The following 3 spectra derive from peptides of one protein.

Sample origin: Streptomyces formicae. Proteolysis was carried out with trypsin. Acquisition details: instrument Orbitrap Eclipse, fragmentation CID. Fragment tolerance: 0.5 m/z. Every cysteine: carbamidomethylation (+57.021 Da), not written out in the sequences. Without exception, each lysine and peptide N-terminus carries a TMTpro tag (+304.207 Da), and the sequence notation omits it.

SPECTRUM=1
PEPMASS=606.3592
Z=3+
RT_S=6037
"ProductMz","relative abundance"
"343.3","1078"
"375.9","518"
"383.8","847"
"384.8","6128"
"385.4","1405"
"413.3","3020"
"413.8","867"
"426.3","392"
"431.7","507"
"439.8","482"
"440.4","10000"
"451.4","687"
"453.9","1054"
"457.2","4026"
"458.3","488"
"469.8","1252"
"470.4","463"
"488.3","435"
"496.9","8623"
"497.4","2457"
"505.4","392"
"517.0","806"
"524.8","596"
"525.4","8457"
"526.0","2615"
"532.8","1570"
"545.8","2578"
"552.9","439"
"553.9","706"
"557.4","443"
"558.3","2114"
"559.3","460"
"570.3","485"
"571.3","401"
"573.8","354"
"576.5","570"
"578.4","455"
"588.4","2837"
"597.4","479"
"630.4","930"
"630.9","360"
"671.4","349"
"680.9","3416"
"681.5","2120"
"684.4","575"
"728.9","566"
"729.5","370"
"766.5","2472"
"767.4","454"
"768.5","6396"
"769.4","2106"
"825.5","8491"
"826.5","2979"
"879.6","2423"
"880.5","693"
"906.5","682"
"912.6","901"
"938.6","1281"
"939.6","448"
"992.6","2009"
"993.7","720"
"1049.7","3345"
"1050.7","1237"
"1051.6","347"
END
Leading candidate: TVFNLLGPLTNPAR
Confidence: 99%
What each peak is: y3 = 343.3; b4²⁺ = 383.8; y7²⁺ = 384.8; y8²⁺ = 413.3; b5²⁺ = 440.4; y4 = 457.2; y4 M+1 = 458.3; y9²⁺ = 469.8; b6²⁺ = 496.9; b2 = 505.4; b7²⁺ = 525.4; y5 = 558.3; y5 M+1 = 559.3; b9²⁺ = 630.4; y6 = 671.4; b10²⁺ = 680.9; b11-H2O²⁺ = 728.9; b4 = 766.5; b4 M+1 = 767.4; y7 = 768.5; y7 M+1 = 769.4; y8 = 825.5; y8 M+1 = 826.5; b5 = 879.6; b5 M+1 = 880.5; y9 = 938.6; y9 M+1 = 939.6; b6 = 992.6; b6 M+1 = 993.7; b7 = 1049.7; b7 M+1 = 1050.7

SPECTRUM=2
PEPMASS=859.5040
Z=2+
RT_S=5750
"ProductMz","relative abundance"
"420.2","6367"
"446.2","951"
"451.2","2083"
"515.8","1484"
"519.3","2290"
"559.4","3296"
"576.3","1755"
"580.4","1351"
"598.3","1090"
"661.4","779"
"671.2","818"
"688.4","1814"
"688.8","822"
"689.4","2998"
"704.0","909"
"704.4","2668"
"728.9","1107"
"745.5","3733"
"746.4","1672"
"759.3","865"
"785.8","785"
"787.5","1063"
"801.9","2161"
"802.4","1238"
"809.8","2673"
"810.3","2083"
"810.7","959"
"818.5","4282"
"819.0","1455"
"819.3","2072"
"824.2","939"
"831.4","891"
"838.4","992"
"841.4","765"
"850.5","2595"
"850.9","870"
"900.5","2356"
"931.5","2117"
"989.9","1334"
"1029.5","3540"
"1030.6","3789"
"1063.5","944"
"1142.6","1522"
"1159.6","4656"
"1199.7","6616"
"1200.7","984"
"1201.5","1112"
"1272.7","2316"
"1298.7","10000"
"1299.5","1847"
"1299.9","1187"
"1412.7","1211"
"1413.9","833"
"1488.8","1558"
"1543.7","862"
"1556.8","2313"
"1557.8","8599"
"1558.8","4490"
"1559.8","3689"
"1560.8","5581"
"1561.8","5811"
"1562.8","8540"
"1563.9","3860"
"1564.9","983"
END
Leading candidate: DVGIELVEISALR
Confidence: 99%
What each peak is: b1 = 420.2; y4 = 446.2; b2 = 519.3; y5 = 559.4; b3 = 576.3; a4 = 661.4; y6 = 688.4; b4 = 689.4; y7 = 787.5; b5 = 818.5; precursor-H2O²⁺ = 850.5; y8 = 900.5; b6 = 931.5; y9 = 1029.5; b7 = 1030.6; y10 = 1142.6; b8 = 1159.6; y11 = 1199.7; y11 M+1 = 1200.7; b9 = 1272.7; y12 = 1298.7; y12 M+1 = 1299.5; b11-H2O = 1412.7; b11-H2O M+1 = 1413.9

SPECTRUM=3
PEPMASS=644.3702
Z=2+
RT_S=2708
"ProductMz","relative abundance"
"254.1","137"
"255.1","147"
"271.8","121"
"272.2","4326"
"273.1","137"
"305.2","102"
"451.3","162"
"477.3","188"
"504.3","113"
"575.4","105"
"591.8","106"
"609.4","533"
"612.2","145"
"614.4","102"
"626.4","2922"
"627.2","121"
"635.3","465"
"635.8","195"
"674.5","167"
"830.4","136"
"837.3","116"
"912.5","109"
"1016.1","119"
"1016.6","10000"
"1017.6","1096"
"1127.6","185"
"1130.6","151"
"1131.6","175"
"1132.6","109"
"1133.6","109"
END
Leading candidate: AQAVGVADPR
Confidence: 99%
What each peak is: y2 = 272.2; precursor-H2O²⁺ = 635.3; b8 = 1016.6; b8 M+1 = 1017.6

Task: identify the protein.
Anthranilate phosphoribosyltransferase (trpD, A0A291Q5S6).

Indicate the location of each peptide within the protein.
TVFNLLGPLTNPAR (187-200), AQAVGVADPR (203-212), DVGIELVEISALR (265-277).

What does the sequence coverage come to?
10% of the sequence (37 out of 354 residues).